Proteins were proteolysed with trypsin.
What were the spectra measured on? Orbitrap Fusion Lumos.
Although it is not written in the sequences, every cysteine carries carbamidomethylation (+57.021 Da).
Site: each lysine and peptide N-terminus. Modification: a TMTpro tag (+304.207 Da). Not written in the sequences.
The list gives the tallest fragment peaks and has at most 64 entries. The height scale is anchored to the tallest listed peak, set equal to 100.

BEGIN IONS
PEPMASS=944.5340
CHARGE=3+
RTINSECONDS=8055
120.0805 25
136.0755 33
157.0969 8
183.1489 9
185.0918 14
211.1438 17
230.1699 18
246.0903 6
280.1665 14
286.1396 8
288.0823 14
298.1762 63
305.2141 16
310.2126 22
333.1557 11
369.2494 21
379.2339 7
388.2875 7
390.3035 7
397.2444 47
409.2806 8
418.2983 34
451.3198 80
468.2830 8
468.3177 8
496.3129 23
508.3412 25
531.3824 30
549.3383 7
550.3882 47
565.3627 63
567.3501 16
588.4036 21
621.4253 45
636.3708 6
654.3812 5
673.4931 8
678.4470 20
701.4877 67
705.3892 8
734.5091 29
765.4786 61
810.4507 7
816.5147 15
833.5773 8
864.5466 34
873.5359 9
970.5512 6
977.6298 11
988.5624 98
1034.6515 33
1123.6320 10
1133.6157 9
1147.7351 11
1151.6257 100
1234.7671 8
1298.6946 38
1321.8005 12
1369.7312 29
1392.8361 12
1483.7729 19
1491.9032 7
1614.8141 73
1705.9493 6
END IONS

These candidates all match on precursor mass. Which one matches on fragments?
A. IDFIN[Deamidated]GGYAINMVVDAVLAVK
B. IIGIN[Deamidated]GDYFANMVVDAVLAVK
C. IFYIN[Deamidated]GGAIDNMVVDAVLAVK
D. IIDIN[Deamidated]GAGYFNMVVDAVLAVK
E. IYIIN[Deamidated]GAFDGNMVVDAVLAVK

Answer: B

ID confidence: 99%
Assigned peaks:
y1: 451.3198
y2: 550.3882
y3: 621.4253
y4: 734.5091
y5: 833.5773
b1: 418.2983
b2: 531.3824
b3: 588.4036
b4: 701.4877
b5: 816.5147
b6: 873.5359
b7: 988.5624
b8: 1151.6257
b9: 1298.6946
b10: 1369.7312
b11: 1483.7729
b12: 1614.8141
b7-H2O: 970.5512
b8-H2O: 1133.6157
a1: 390.3035
a4: 673.4931
a8: 1123.6320
NM internal: 246.0903
GIN[Deamidated] internal: 286.1396
N[Deamidated]GD internal: 288.0823
FAN internal: 333.1557
immonium F: 120.0805
immonium Y: 136.0755
tag ion: 305.2141